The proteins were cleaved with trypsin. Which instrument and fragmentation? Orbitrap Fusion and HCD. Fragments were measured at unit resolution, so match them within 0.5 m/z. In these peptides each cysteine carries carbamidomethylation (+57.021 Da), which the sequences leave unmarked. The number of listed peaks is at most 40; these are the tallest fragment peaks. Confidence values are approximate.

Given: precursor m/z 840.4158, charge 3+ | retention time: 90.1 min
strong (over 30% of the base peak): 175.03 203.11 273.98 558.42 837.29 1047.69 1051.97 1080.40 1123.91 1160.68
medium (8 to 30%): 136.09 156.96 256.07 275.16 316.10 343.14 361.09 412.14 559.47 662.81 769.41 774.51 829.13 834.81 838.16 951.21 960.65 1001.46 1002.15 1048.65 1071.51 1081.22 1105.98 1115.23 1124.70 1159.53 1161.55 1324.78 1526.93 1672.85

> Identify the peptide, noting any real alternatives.
1. SDASGTTNIFTTYLSSVSEPWKK | 99%

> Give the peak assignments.
immonium Y = 136.09; a2 = 175.03; b2 = 203.11; b3-H2O = 256.07; b3 = 273.98; b4-H2O = 343.14; b4 = 361.09; y4 = 558.42; y4 isotope = 559.47; y11 2+ = 662.81; y6 = 774.51; parent-H2O 3+ = 834.81; y14 2+ = 837.29; y8 = 960.65; y17 2+ = 1001.46; y9 = 1047.69; y9 isotope = 1048.65; y18 2+ = 1051.97; y19 2+ = 1080.40; y20 2+ = 1123.91; y21 2+ = 1159.53; y10 = 1160.68; y10 isotope = 1161.55; y14 = 1672.85